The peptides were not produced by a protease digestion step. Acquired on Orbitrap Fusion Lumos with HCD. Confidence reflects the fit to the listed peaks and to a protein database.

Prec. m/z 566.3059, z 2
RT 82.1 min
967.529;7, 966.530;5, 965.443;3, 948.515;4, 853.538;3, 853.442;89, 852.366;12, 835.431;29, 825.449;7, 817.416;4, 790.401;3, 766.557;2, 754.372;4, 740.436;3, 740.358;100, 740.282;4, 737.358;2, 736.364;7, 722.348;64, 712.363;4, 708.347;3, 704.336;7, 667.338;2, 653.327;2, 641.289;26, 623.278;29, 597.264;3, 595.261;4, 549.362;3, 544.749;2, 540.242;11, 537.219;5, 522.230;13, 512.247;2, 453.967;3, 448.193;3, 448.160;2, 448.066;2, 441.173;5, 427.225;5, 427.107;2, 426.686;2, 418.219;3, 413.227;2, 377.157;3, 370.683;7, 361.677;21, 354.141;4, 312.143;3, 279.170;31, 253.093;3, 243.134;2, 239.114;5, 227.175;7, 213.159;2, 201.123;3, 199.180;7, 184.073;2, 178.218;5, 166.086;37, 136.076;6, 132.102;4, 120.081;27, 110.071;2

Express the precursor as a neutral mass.
Multiplying (m/z − 1.00728) by 2 gives a neutral mass of 1130.597 Da.

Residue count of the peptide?
It contains 10 residues.

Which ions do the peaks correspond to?
166.086 y1, 279.170 y2, 239.114 b2, 354.141 b3, 441.173 b4, 540.242 b5, 641.289 b6, 740.358 b7, 370.683 b7 2+, 853.442 b8, 427.225 b8 2+, 966.530 b9, 522.230 b5-H2O, 623.278 b6-H2O, 312.143 b6-H2O 2+, 722.348 b7-H2O, 361.677 b7-H2O 2+, 835.431 b8-H2O, 418.219 b8-H2O 2+, 948.515 b9-H2O, 512.247 a5, 712.363 a7, 825.449 a8, 199.180 internal LL-CO, 201.123 internal VT, 213.159 internal VL, 227.175 internal LL, 253.093 internal HD, 110.071 imm(H), 120.081 imm(F)

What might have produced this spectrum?
THDSVTVLLF - 99%